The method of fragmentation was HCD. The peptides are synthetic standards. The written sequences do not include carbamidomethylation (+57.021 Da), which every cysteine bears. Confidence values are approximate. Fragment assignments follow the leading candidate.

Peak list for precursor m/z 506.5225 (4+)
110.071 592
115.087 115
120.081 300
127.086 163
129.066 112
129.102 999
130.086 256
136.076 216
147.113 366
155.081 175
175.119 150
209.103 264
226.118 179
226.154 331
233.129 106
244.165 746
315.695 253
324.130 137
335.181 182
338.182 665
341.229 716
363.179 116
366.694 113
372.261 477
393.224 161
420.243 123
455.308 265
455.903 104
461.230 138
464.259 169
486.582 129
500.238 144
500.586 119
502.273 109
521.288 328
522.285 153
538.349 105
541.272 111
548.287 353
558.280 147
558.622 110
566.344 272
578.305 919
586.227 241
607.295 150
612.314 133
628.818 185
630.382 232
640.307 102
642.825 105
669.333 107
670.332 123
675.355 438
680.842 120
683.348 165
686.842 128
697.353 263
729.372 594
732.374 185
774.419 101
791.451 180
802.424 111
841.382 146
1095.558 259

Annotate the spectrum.
- 110.071: immonium H
- 129.102: y1-H2O
- 130.086: y1-NH3
- 147.113: y1
- 226.118: internal PGA
- 315.695: y6(2+)
- 341.229: b3
- 363.179: internal PGAH
- 420.243: y4
- 486.582: y14(3+)
- 538.349: a5
- 548.287: y10(2+)
- 566.344: b5
- 628.818: b12(2+)
- 630.382: y6
- 680.842: y13(2+)
- 697.353: b13(2+)
- 729.372: y14(2+)
- 774.419: b8-NH3
- 791.451: b8
- 802.424: b15(2+)
- 1095.558: y10

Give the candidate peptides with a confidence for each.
{"RALPQPGAHPACHPLSSVK": "99%"}

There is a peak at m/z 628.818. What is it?
The identity of the m/z 628.818 peak is b12(2+): the first 12 residues (RALPQPGAHPAC), charge 2+.

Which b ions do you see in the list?
b3, b5, b8, b12, b13 and b15.

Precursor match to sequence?
m/z (calc) = 506.5218; error = +1.4 ppm.